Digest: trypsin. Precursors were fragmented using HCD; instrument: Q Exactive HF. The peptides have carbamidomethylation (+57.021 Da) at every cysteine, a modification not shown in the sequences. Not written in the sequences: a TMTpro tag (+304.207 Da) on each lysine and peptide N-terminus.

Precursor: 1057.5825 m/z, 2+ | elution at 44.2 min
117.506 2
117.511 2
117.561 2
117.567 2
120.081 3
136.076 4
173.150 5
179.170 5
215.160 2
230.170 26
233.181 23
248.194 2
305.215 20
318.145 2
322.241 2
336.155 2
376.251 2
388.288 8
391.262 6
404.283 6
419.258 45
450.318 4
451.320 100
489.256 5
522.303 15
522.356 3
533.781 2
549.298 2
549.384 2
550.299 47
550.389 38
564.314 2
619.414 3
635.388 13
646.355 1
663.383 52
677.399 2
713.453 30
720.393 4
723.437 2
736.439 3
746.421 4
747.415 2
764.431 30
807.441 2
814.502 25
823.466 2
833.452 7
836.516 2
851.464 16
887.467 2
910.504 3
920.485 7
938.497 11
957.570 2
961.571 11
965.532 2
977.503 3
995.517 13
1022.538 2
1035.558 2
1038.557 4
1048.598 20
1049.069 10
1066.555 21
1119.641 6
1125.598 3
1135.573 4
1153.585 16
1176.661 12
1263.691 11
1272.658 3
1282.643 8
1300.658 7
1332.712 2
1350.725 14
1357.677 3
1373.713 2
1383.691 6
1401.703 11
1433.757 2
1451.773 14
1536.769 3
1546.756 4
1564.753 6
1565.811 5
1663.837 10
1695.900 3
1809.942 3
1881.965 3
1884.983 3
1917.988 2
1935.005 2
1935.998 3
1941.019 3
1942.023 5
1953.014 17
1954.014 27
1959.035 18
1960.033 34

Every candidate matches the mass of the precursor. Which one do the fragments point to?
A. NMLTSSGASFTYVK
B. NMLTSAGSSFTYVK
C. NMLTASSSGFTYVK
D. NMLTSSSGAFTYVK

Answer A: NMLTSSGASFTYVK.

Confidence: very strong, 99%
Marked peaks:
120.08,immonium F
136.08,immonium Y
305.22,tag ion
318.15,internal-SFT-18
336.16,internal-SFT
391.26,a1
419.26,b1
451.32,y1
522.30,a2
550.30,b2
550.39,y2
635.39,a3
646.36,b3-17
663.38,b3
713.45,y3
736.44,a4
746.42,b4-18
764.43,b4
814.50,y4
823.47,a5
833.45,b5-18
851.46,b5
910.50,a6
920.49,b6-18
938.50,b6
961.57,y5
977.50,b7-18
995.52,b7
1038.56,a8
1048.60,y6
1049.07,parent-17^2
1066.56,b8
1119.64,y7
1125.60,a9
1135.57,b9-18
1153.59,b9
1176.66,y8
1263.69,y9
1272.66,a10
1282.64,b10-18
1300.66,b10
1332.71,y10-18
1350.73,y10
1373.71,a11
1383.69,b11-18
1401.70,b11
1433.76,y11-18
1451.77,y11
1536.77,a12
1546.76,b12-18
1564.75,b12
1663.84,b13
1695.90,y13